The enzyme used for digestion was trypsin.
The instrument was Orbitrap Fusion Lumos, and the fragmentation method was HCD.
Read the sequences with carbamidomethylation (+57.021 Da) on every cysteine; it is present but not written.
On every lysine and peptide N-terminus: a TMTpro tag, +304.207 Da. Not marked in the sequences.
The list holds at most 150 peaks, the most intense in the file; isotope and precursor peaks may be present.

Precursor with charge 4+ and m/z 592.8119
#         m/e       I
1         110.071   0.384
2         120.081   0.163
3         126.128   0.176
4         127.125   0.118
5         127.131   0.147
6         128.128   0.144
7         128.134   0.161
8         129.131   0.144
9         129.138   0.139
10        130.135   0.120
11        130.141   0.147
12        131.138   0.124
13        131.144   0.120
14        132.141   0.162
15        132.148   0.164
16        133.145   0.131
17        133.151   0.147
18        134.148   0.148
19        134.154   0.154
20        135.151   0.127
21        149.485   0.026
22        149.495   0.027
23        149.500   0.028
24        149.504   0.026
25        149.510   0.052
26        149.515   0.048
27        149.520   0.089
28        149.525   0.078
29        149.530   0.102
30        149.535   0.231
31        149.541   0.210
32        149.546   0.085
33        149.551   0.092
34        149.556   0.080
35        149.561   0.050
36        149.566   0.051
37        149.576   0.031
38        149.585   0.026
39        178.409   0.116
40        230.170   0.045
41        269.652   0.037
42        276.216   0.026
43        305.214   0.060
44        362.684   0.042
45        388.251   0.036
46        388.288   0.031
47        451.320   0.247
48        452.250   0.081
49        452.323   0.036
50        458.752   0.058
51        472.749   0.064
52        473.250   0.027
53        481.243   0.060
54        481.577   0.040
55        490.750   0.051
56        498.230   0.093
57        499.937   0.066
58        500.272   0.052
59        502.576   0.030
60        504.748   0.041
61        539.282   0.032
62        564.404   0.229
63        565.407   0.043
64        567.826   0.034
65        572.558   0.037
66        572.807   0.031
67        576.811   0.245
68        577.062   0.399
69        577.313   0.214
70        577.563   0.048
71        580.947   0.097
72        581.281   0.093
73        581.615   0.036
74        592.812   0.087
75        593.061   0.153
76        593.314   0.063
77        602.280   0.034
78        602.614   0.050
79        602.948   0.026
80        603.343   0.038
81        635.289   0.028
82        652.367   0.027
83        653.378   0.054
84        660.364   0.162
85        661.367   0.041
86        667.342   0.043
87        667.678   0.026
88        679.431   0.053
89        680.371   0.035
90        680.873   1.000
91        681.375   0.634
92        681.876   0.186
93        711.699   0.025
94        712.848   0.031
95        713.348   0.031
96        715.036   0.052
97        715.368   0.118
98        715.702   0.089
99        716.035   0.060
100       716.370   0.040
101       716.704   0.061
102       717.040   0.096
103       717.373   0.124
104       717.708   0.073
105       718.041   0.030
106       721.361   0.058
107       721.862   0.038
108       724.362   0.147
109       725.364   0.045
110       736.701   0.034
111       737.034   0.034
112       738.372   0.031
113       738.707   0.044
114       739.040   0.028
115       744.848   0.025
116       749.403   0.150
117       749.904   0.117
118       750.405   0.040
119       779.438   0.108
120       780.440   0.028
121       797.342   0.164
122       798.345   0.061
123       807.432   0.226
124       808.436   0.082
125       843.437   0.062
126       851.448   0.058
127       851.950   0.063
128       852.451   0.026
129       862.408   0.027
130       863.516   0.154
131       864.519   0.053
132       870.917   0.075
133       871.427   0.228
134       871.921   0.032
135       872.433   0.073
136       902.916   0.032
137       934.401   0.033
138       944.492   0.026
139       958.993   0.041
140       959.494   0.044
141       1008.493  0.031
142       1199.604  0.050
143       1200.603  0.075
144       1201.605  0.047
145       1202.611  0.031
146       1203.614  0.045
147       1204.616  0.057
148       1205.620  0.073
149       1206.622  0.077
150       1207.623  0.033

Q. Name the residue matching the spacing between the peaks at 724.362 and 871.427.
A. Subtraction gives 147.065, which matches the residue mass of phenylalanine (F) (147.068).

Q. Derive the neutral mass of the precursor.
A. It is 2367.218 Da, since (m/z − 1.00728) × 4 gives that value.

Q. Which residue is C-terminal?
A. K = lysine.

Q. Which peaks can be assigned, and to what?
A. immonium H (110.071), immonium F (120.081), reporter (126.128), reporter (127.125), reporter (127.131), reporter (128.128), reporter (128.134), reporter (129.131), reporter (129.138), reporter (130.135), reporter (130.141), reporter (131.138), reporter (131.144), reporter (132.141), reporter (132.148), reporter (133.145), reporter (133.151), reporter (134.148), reporter (134.154), reporter (135.151), tag ion (305.214), y1+ (451.320), b1+ (452.250), y1+ M+1 (452.323), internal PERD (498.230), y10+++ (499.937), y10+++ M+1 (500.272), b10+++ (502.576), b6++ (504.748), b2+ (539.282), y2+ (564.404), y2+ M+1 (565.407), y7++ (567.826), parent-CH4SO++++ (576.811), parent-CH4SO++++ M+1 (577.062), parent-CH4SO++++ M+2 (577.313), parent-CH4SO++++ M+3 (577.563), parent++++ (592.812), parent++++ M+1 (593.061), parent++++ M+2 (593.314), b13+++ (602.280), b13+++ M+1 (602.614), b13+++ M+2 (602.948), b3-CH4SO+ (603.343), b4-CH4SO+ (660.364), b4-CH4SO+ M+1 (661.367), b3+ (667.342), y3+ (679.431), y9++ (680.873), y9++ M+1 (681.375), y9++ M+2 (681.876), b4+ (724.362), b4+ M+1 (725.364), b10-NH3++ (744.848), y10++ (749.403), y10++ M+1 (749.904), y10++ M+2 (750.405), b5-CH4SO+ (807.432), b5-CH4SO+ M+1 (808.436), a5+ (843.437), y12++ (851.448), y12++ M+1 (851.950), y12++ M+2 (852.451), y5+ (863.516), y5+ M+1 (864.519), b5+ (871.427), b5+ M+1 (872.433), b13++ (902.916), b6-CH4SO+ (944.492), y14++ (958.993), y14++ M+1 (959.494), b6+ (1008.493)

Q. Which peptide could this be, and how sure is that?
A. M[+15.9949]SQGFHPERDPSDLK
Assignment confidence: 0.99

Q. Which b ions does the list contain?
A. b1, b2, b3, b4, b5, b6, b10 and b13.